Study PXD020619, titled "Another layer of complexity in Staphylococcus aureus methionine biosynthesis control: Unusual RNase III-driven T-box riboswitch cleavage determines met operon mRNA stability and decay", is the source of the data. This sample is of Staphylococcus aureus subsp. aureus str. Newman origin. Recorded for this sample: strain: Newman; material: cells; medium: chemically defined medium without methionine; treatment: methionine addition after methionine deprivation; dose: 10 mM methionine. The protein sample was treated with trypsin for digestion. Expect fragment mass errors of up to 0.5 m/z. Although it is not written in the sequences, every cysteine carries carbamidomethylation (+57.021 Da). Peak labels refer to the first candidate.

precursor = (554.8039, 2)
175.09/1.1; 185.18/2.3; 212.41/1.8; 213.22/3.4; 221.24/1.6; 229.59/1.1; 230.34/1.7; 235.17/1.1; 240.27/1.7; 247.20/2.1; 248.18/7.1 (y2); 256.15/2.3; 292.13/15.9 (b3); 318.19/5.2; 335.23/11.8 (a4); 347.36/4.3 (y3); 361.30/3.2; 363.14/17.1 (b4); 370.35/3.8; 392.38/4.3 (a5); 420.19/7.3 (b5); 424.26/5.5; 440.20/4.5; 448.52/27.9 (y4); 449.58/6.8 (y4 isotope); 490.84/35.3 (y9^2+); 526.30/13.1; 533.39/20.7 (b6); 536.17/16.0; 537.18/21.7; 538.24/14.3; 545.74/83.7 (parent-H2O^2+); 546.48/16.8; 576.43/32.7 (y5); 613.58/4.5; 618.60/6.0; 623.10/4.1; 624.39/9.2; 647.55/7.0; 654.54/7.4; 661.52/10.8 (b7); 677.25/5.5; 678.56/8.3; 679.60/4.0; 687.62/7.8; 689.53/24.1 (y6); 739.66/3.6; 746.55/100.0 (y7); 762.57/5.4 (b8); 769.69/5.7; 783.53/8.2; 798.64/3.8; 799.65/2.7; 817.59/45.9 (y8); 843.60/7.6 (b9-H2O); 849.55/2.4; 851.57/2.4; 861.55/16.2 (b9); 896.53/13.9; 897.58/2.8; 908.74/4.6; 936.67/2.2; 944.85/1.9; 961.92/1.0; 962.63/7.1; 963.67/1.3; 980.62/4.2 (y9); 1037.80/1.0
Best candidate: AGYAGLQTVTK
Probability correct: 0.99
Modified residues: none; Formula: C49H81N13O16; Calculated monoisotopic mass: 1107.5924 Da; Intensity explained: 66%; Protein: Type II NADH:quinone oxidoreductase (SAV0941, Q99VE0); Order not shown by the fragments: A1-G2, T10-K11